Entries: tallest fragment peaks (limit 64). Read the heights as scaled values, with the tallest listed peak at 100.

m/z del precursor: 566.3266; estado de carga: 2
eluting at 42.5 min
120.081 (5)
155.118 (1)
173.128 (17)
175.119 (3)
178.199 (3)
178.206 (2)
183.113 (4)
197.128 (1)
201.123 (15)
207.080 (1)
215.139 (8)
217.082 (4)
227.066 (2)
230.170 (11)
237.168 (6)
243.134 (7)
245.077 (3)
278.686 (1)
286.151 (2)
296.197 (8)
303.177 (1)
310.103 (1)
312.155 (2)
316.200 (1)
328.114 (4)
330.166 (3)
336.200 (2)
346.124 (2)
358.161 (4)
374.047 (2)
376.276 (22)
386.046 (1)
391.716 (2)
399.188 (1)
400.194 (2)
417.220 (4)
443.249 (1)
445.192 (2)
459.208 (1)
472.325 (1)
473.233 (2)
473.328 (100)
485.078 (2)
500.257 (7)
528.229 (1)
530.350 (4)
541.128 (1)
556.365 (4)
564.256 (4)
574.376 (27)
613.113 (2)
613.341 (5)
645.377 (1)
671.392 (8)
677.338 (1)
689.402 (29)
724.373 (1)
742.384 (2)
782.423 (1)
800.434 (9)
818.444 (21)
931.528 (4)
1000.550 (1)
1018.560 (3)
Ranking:
* LSLEDTPK(+229.16)	very strong, 99%
PTMs: a TMT 6/10/11-plex tag on K8
Elemental formula: C47[13C]4H87N10[15N]O17
Calculated mass: 1130.6386 Da
Error: +0.0 ppm
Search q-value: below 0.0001
From protein: Apolipoprotein B-100 (Apob, E9Q414)
Protein positions: 286-293
Organism: Mus musculus
Explained peaks:
120.081 (5) ?
155.118 (1) ?
173.128 (17) a2
175.119 (3) ?
178.199 (3) ?
178.206 (2) ?
183.113 (4) b2-18
197.128 (1) ?
201.123 (15) b2
207.080 (1) ?
215.139 (8) LE-28 internal
217.082 (4) DT internal
227.066 (2) ED-18 internal
230.170 (11) tag ion
237.168 (6) ?
243.134 (7) LE internal
245.077 (3) ED internal
278.686 (1) ?
286.151 (2) ?
296.197 (8) b3-18
303.177 (1) ?
310.103 (1) ?
312.155 (2) SLE-18 internal
316.200 (1) ?
328.114 (4) EDT-18 internal
330.166 (3) SLE internal
336.200 (2) y4-18^2
346.124 (2) EDT internal
358.161 (4) LED internal
374.047 (2) ?
376.276 (22) y1
386.046 (1) ?
391.716 (2) ?
399.188 (1) ?
400.194 (2) ?
417.220 (4) ?
443.249 (1) b4
445.192 (2) SLED internal
459.208 (1) LEDT internal
472.325 (1) ?
473.233 (2) ?
473.328 (100) y2
485.078 (2) ?
500.257 (7) ?
528.229 (1) ?
530.350 (4) ?
541.128 (1) ?
556.365 (4) y3-18
564.256 (4) ?
574.376 (27) y3
613.113 (2) ?
613.341 (5) ?
645.377 (1) ?
671.392 (8) y4-18
677.338 (1) ?
689.402 (29) y4
724.373 (1) ?
742.384 (2) ?
782.423 (1) ?
800.434 (9) y5-18
818.444 (21) y5
931.528 (4) y6
1000.550 (1) y7-18
1018.560 (3) y7

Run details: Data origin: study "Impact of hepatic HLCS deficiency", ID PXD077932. Sample species: Mus musculus. The sample: run type: fraction series; material: liver; genotype: Hlcs floxed; time: 24 h fasted; tmt mix: eGFP-injected control and iCre-injected Hlcs liver knockout; fraction: 24. Digestion of the proteins employed trypsin. The spectra come from Orbitrap Fusion Lumos, and fragmentation was by HCD.